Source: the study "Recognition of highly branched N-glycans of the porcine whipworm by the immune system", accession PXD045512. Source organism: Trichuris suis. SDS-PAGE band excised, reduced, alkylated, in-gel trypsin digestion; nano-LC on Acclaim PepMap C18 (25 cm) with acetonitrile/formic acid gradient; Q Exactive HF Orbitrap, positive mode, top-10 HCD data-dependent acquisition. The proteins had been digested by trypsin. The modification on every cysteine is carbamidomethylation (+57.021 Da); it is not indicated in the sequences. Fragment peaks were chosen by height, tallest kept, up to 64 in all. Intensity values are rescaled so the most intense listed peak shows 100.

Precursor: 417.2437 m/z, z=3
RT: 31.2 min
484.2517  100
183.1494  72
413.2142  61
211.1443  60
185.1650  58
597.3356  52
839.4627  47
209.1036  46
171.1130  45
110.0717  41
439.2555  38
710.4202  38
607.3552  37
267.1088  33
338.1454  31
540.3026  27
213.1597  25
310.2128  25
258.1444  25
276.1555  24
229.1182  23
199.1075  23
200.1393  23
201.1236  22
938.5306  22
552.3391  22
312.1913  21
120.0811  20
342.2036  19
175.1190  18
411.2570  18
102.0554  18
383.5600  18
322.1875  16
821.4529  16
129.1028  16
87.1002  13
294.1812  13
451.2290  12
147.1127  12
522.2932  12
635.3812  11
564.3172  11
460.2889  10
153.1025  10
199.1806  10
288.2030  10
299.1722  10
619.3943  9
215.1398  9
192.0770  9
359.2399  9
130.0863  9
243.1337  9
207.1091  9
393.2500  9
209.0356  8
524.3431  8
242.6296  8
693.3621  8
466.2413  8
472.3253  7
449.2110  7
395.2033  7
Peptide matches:
- TPLVELLAHQ(deam)K (confidence 99%)
PTMs: deamidation on Q10 | Bond coverage: 10 of 10 | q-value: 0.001
Marked peaks: 484.25 = y4+, 183.15 = int(PL-CO), 413.21 = y3+, 211.14 = int(PL), 185.17 = int(LV-CO), 597.34 = y5+, 839.46 = y7+, 209.10 = int(AH), 171.11 = a2+, 110.07 = immonium H, 439.26 = int(PLVE), 710.42 = y6+, 267.11 = int(HQ(deam)), 338.15 = int(AHQ(deam)), 540.30 = b5+, 213.16 = int(LV), 310.21 = int(PLV), 258.14 = y2-H2O+, 276.16 = y2+, 229.12 = int(VE), 199.11 = b2+, 201.12 = int(VE-CO), 938.53 = y8+, 552.34 = int(PLVEL), 312.19 = b3+, 342.20 = int(LVE), 411.26 = b4+, 102.06 = immonium E, 383.56 = y10+++, 322.19 = int(LAH), 821.45 = y7-H2O+, 129.10 = y1-H2O+, 294.18 = b3-H2O+, 451.23 = int(LAHQ(deam)), 147.11 = y1+, 522.29 = b5-H2O+, 635.38 = b6-H2O+, 299.17 = y5++, 215.14 = int(EL-CO), 130.09 = y1-NH3+, 243.13 = int(EL), 207.11 = y3++, 393.25 = b4-H2O+, 242.63 = y4++, 466.24 = y4-H2O+, 395.20 = y3-H2O+